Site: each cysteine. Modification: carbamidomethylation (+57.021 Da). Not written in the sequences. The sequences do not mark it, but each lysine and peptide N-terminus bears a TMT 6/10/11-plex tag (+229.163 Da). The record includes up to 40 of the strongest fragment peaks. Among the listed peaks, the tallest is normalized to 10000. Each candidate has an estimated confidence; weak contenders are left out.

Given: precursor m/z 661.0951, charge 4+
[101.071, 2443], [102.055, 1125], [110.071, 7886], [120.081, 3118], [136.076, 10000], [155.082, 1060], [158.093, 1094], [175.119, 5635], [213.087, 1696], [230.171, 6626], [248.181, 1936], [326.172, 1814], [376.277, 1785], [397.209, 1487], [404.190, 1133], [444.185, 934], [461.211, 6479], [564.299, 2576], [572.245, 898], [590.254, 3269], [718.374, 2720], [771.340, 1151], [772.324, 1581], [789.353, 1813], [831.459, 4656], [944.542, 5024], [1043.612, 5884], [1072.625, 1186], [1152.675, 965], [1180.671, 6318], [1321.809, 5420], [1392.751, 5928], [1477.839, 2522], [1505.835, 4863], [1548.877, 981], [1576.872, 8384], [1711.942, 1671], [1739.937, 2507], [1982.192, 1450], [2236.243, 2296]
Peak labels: imm(Y) at 136.076, b13 at 1576.872, imm(H) at 110.071, intact tag at 230.171, y5 at 461.211, b9 at 1180.671, b11 at 1392.751, b8 at 1043.612, y1 at 175.119, b7 at 944.542, b12 at 1505.835, b6 at 831.459, y6 at 590.254, b5 at 718.374, b3 at 564.299, a12 at 1477.839, b14 at 1739.937, imm(Q) at 101.071, internal PDL at 326.172, y8 at 789.353, internal PD at 213.087, a14 at 1711.942, y8-NH3 at 772.324, internal PDLA at 397.209, y8-H2O at 771.340, y4 at 404.190, imm(E) at 102.055, y1-NH3 at 158.093, internal PG at 155.082, a13 at 1548.877, a9 at 1152.675, y5-NH3 at 444.185, y6-H2O at 572.245
Shortlist:
  GYNPGLLVHPDLAYLQAEGGGDR - near certain
Mods: only the fixed ones
Error: +0.5 ppm
Matched intensity: 87%
Backbone bonds with an ion: 15 of 22
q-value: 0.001
Species: Homo sapiens
Observed mass: 2640.351 Da
Residues whose order the peaks leave open: G1-N3, P4-G5, P10-D11, Q16-A17, G20-D22

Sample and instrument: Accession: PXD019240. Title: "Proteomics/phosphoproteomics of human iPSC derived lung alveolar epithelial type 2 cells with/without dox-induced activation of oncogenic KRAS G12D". Organism of origin: Homo sapiens. The digesting enzyme was trypsin. The measurements were made on Q Exactive HF-X. The software merged each recognised isotope cluster into one peak at charge 1.